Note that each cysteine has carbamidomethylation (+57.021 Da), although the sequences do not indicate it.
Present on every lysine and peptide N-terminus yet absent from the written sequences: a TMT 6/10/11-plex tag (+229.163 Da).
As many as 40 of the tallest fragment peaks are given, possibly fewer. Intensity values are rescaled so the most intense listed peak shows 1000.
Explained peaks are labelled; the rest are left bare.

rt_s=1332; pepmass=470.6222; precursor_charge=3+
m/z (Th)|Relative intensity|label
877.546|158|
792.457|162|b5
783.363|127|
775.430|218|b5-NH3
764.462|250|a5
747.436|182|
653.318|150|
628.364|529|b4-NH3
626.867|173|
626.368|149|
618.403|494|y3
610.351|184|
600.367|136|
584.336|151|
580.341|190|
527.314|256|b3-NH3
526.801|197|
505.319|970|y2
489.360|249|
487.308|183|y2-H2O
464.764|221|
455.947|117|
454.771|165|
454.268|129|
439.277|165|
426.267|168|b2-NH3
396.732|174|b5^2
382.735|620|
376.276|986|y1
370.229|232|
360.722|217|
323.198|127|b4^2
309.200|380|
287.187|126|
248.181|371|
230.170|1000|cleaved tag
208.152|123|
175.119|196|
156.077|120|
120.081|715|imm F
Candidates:
#1 RGTTFLEK (0.95)
Modified residues: only the fixed ones; Theoretical neutral mass: 1408.8444 Da; Precursor error: +0.3 ppm; Bond coverage: 4 of 7; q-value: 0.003; Source protein: Torsin-1A-interacting protein 1 (Tor1aip1, Q5PQX1); Position in protein: 389-396; Taxon: Rattus norvegicus; Neutral mass: 1408.845 Da

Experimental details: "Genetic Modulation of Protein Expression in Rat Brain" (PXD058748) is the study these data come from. Source organism: Rattus norvegicus. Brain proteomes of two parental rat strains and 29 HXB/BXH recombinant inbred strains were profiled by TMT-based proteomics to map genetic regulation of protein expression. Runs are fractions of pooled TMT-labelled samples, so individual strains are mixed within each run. The sample: material: whole brain. Digestion was done with trypsin. Fragmentation was carried out by HCD, with Orbitrap Fusion as the instrument.